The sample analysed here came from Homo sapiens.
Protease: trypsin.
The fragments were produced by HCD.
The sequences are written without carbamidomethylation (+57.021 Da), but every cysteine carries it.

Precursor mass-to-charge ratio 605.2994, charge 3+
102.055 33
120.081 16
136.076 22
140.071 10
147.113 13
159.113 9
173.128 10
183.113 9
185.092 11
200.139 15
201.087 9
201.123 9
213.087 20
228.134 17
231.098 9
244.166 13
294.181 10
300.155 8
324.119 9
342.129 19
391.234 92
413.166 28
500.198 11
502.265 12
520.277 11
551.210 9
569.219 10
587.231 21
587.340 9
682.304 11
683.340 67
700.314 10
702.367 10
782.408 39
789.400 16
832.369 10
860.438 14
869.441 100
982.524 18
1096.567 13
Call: ETEASSINLSVYEPFK [very high, 99%]
Calculated monoisotopic mass: 1812.8782 Da
Intensity explained: 82%
Bond coverage: 10 of 15
From protein: Zinc finger protein 532 (ZNF532, Q9HCE3)
Precursor neutral mass: 1812.876 Da
Ion assignments:
102.055 33 a1
120.081 16 Imm-F
136.076 22 Imm-Y
140.071 10 none
147.113 13 y1
159.113 9 none
173.128 10 internal SI-28
183.113 9 internal SI-18
185.092 11 none
200.139 15 internal IN-28
201.087 9 internal EA
201.123 9 internal SI
213.087 20 b2-18
228.134 17 internal IN
231.098 9 b2
244.166 13 none
294.181 10 y2
300.155 8 none
324.119 9 none
342.129 19 b3-18
391.234 92 y3
413.166 28 b4-18
500.198 11 b5-18
502.265 12 y4-18
520.277 11 y4
551.210 9 none
569.219 10 none
587.231 21 b6-18
587.340 9 none
682.304 11 none
683.340 67 y5
700.314 10 b7-18
702.367 10 none
782.408 39 y6
789.400 16 none
832.369 10 b8
860.438 14 none
869.441 100 y7
982.524 18 y8
1096.567 13 y9